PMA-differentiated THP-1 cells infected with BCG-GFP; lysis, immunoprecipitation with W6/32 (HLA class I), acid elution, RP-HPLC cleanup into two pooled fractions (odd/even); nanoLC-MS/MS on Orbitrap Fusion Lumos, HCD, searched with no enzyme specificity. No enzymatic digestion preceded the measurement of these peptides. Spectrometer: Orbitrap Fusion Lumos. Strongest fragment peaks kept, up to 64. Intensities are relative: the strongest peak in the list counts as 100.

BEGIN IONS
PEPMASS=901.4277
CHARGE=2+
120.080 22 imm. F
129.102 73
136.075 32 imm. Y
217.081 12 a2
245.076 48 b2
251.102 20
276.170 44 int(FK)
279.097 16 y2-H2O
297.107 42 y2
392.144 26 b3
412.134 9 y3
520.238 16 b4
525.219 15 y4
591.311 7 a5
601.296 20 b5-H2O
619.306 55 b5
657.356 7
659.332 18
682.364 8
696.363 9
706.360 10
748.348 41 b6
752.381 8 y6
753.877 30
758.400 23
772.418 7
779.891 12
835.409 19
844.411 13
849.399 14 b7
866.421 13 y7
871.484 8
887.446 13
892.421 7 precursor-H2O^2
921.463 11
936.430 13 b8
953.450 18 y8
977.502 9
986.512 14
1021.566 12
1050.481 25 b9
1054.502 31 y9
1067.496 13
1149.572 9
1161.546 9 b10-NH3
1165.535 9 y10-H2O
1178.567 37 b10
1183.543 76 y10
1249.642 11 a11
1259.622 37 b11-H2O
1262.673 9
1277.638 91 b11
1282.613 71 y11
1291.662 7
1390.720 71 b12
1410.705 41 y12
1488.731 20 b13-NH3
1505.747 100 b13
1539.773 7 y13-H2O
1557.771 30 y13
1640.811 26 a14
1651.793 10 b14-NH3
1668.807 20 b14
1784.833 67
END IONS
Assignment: DEFKVETSNKVLDYD
How sure: 0.99
Also possible: n/a
Modified residues: none; Theoretical neutral mass: 1800.8418 Da; Precursor error: -0.5 ppm; Matched intensity: 74%; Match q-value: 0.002; Protein match: Disintegrin and metalloproteinase domain-containing protein 10 (ADAM10, O14672); Position in protein: 84-98; Order not fixed by the main ion series: D1-E2